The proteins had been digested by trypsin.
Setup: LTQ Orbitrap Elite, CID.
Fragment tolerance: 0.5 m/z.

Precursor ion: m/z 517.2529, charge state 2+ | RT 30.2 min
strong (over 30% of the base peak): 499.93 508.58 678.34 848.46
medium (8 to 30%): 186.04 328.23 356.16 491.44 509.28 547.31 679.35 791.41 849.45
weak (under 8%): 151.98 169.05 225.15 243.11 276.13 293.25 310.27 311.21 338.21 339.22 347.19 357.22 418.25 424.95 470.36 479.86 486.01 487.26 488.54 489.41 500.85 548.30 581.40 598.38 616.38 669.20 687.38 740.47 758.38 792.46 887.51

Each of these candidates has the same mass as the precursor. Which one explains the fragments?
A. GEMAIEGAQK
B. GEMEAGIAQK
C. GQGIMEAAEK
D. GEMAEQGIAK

C. Tally of matched b and y ions: 2 for A, 2 for B, 18 for C and 2 for D.

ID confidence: very strong, 99%
Peak annotations: 169.05 b2-NH3, 186.04 b2, 243.11 b3, 276.13 y2, 328.23 a4, 339.22 b4-NH3, 347.19 y3, 356.16 b4, 357.22 b4 iso1, 418.25 y4, 470.36 b5-NH3, 487.26 b5, 508.58 p-H2O 2+, 547.31 y5, 548.30 y5 iso1, 678.34 y6, 679.35 y6 iso1, 687.38 b7, 758.38 b8, 791.41 y7, 792.46 y7 iso1, 848.46 y8, 849.45 y8 iso1, 887.51 b9